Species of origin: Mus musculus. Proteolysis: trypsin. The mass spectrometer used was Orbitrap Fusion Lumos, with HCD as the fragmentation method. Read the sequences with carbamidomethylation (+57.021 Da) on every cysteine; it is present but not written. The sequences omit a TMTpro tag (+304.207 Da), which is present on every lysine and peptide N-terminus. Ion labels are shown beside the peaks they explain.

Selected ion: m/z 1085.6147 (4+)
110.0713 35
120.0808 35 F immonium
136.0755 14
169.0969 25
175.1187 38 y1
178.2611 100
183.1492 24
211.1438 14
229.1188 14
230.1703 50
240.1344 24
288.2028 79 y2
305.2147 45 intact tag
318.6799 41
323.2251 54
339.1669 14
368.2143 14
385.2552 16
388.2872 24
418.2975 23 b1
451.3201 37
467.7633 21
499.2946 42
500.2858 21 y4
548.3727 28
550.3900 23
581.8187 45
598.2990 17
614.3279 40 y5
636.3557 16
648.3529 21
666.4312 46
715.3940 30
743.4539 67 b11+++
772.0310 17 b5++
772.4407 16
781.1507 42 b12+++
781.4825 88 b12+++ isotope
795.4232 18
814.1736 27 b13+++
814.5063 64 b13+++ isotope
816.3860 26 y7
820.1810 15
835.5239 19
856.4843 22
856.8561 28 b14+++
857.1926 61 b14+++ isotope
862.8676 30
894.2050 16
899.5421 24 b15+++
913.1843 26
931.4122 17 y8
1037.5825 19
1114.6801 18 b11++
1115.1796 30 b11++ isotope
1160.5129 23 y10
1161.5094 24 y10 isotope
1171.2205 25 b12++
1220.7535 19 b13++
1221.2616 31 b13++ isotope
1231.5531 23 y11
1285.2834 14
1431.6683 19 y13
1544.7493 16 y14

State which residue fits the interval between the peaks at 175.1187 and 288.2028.
The distance between the peaks is 113.0841, which fits the residue mass of leucine or isoleucine (L/I), 113.0841.

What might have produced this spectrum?
LFLKKPTETQELVQQVLSLATQDSDNPDLR (0.99)

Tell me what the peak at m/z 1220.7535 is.
m/z 1220.7535, ion b13++, the first 13 residues (LFLKKPTETQELV), charge 2+.